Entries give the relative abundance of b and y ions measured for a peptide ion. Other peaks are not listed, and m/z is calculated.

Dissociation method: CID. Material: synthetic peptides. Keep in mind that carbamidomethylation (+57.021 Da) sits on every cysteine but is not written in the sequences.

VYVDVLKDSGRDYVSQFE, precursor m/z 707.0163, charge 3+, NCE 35
(263.139, 0.020) (b2)
(295.129, 0.120) (y2)
(510.219, 0.090) (y4)
(576.303, 0.020) (b5)
(609.288, 0.040) (y5)
(616.835, 0.020) (b11(2+))
(651.784, 0.030) (y11(2+))
(674.349, 0.040) (b12(2+))
(689.387, 0.090) (b6)
(715.831, 0.010) (y12(2+))
(755.880, 0.050) (b13(2+))
(772.351, 0.040) (y6)
(805.415, 0.460) (b14(2+))
(817.482, 0.010) (b7)
(821.907, 0.010) (y14(2+))
(848.931, 0.110) (b15(2+))
(879.421, 0.080) (y15(2+))
(912.960, 1.000) (b16(2+))
(928.955, 0.230) (y16(2+))
(986.494, 0.570) (b17(2+))
(1010.487, 0.020) (y17(2+))

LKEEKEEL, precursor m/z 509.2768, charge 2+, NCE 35
(242.186, 0.240) (b2)
(261.145, 0.020) (y2)
(371.229, 0.130) (b3)
(379.208, 0.030) (b6(2+))
(390.187, 0.020) (y3)
(443.729, 0.470) (b7(2+))
(452.735, 0.740) (y7(2+))
(500.271, 0.670) (b4)
(518.282, 0.070) (y4)
(628.366, 0.070) (b5)
(647.325, 0.180) (y5)
(757.409, 0.070) (b6)
(776.367, 1.000) (y6)
(886.452, 0.090) (b7)
(904.462, 0.060) (y7)

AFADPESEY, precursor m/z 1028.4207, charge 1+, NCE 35
(405.177, 0.010) (b4)
(624.251, 0.470) (y5)
(631.272, 0.080) (b6)
(718.304, 0.140) (b7)
(739.278, 0.100) (y6)
(810.315, 0.030) (y7)
(847.347, 1.000) (b8)

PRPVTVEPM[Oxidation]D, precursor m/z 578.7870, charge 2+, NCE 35
(254.161, 0.070) (b2)
(281.080, 0.050) (y2)
(378.133, 0.770) (y3)
(438.751, 0.030) (b8(2+))
(450.282, 0.060) (b4)
(507.176, 0.070) (y4)
(512.268, 0.200) (b9(2+))
(530.261, 0.010) (y9(2+))
(551.330, 0.050) (b5)
(606.244, 0.010) (y5)
(650.398, 0.200) (b6)
(707.292, 0.030) (y6)
(779.441, 1.000) (b7)
(903.413, 0.100) (y8)

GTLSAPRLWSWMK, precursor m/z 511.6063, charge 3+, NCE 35
(147.113, 0.010) (y1)
(159.076, 0.040) (b2)
(272.160, 0.020) (b3)
(342.195, 0.010) (b7(2+))
(359.193, 0.040) (b4)
(398.737, 0.030) (b8(2+))
(425.718, 0.020) (y6(2+))
(430.230, 0.060) (b5)
(464.233, 0.010) (y3)
(491.777, 0.070) (b9(2+))
(503.768, 0.090) (y7(2+))
(551.265, 0.020) (y4)
(552.295, 0.360) (y8(2+))
(587.813, 0.250) (y9(2+))
(628.333, 0.020) (b11(2+))
(631.329, 1.000) (y10(2+))
(687.871, 0.970) (y11(2+))
(693.853, 0.010) (b12(2+))
(737.344, 0.030) (y5)
(738.395, 0.030) (y12(2+))
(796.468, 0.050) (b8)

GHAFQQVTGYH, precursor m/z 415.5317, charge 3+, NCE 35
(195.088, 0.020) (b2)
(239.108, 0.080) (y4(2+))
(266.125, 0.020) (b3)
(271.130, 0.100) (b5(2+))
(288.642, 0.070) (y5(2+))
(319.140, 0.020) (y2)
(335.159, 0.240) (b6(2+))
(352.672, 0.050) (y6(2+))
(376.162, 0.680) (y3)
(384.693, 0.770) (b7(2+))
(435.217, 0.150) (b8(2+))
(463.728, 0.040) (b9(2+))
(477.209, 1.000) (y4)
(490.235, 0.010) (y8(2+))
(525.754, 0.020) (y9(2+))
(541.252, 0.080) (b5)
(545.259, 0.040) (b10(2+))
(576.278, 0.250) (y5)
(594.283, 0.010) (y10(2+))
(669.310, 0.100) (b6)
(704.336, 0.040) (y6)
(768.379, 0.020) (b7)